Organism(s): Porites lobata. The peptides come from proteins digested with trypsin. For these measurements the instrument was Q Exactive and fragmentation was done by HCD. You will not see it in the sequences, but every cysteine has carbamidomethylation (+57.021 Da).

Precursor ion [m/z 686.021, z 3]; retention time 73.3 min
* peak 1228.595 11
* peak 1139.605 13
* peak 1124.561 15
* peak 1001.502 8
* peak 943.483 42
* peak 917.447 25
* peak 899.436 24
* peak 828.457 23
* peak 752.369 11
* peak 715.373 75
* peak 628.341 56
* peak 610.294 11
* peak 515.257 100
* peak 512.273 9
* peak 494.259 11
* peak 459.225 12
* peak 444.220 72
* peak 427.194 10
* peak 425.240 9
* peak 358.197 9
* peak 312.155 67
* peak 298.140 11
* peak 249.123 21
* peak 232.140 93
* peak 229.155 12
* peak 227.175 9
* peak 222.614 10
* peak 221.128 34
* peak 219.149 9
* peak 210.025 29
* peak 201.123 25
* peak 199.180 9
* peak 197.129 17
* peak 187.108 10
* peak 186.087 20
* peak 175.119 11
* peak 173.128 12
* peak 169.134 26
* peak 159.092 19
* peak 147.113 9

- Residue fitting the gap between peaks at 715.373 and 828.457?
  The spacing comes out at 113.084. That corresponds to leucine or isoleucine (L/I), residue mass 113.084.

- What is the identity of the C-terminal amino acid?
  The residue is arginine (R).

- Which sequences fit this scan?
  GQGQGQLTFPVDLSIAPDGR
Conf.: 0.99

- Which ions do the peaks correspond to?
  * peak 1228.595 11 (b12)
* peak 1139.605 13 (y11)
* peak 1124.561 15 (n/a)
* peak 1001.502 8 (n/a)
* peak 943.483 42 (y9)
* peak 917.447 25 (b9)
* peak 899.436 24 (b9-H2O)
* peak 828.457 23 (y8)
* peak 752.369 11 (b8-H2O)
* peak 715.373 75 (y7)
* peak 628.341 56 (y6)
* peak 610.294 11 (n/a)
* peak 515.257 100 (y5)
* peak 512.273 9 (internal PVDLS)
* peak 494.259 11 (n/a)
* peak 459.225 12 (internal FPVD)
* peak 444.220 72 (y4)
* peak 427.194 10 (y4-NH3)
* peak 425.240 9 (internal PVDL)
* peak 358.197 9 (n/a)
* peak 312.155 67 (internal PVD)
* peak 298.140 11 (n/a)
* peak 249.123 21 (internal TF)
* peak 232.140 93 (y2)
* peak 229.155 12 (n/a)
* peak 227.175 9 (n/a)
* peak 222.614 10 (y4^2)
* peak 221.128 34 (internal TF-CO)
* peak 219.149 9 (n/a)
* peak 210.025 29 (n/a)
* peak 201.123 25 (internal LS)
* peak 199.180 9 (n/a)
* peak 197.129 17 (internal PV)
* peak 187.108 10 (n/a)
* peak 186.087 20 (b2)
* peak 175.119 11 (y1)
* peak 173.128 12 (internal LS-CO)
* peak 169.134 26 (internal PV-CO)
* peak 159.092 19 (n/a)
* peak 147.113 9 (n/a)